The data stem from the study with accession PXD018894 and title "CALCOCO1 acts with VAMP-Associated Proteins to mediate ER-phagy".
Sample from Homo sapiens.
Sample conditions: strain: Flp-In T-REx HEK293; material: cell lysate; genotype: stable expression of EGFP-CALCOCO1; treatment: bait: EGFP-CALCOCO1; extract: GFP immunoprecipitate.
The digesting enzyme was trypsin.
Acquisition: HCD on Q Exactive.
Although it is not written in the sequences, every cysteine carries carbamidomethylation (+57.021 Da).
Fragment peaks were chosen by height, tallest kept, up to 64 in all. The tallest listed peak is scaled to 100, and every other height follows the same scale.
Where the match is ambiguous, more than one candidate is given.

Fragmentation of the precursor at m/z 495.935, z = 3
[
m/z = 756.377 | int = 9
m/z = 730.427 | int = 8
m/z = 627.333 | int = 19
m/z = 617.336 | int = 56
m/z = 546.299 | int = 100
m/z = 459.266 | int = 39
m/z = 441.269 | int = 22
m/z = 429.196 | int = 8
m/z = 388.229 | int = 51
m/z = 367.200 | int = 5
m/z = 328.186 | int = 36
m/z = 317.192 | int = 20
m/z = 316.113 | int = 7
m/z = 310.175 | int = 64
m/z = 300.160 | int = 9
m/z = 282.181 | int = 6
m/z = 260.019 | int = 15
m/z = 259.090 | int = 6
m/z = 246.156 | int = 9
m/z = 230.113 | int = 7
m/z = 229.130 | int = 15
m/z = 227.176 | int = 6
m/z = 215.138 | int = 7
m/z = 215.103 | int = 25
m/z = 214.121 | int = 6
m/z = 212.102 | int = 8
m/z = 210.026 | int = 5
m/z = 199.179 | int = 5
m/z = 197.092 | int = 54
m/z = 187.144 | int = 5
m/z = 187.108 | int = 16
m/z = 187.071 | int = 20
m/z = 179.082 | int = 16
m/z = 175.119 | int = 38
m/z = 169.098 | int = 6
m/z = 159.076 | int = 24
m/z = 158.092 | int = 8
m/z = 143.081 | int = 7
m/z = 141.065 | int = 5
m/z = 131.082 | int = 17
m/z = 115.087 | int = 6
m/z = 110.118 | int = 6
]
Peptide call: [Acetyl]-ATLLGEELASAAAAR [0.90]
Modified residues: acetylation on the N-terminus
Formula: C63H108N18O23
Theoretical neutral mass: 1484.7835 Da
Explained intensity: 91%
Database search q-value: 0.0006
Taxon: Homo sapiens
Ions assigned:
175.12,y1
246.16,y2
317.19,y3
388.23,y4
459.27,y5
546.30,y6
617.34,y7
730.43,y8
215.10,b2
328.19,b3
441.27,b4
627.33,b6
756.38,b7
158.09,y1-NH3
229.13,y2-NH3
197.09,b2-H2O
310.18,b3-H2O
187.11,a2
115.09,internal AA-CO
131.08,internal AS-CO
141.07,internal AS-H2O
143.08,internal AA
159.08,internal AS
187.07,internal GE
187.14,internal TL-CO
199.18,internal LL-CO
212.10,internal ASA-H2O
215.14,internal TL
227.18,internal LL
230.11,internal ASA
259.09,internal EE
316.11,internal GEE
429.20,internal LGEE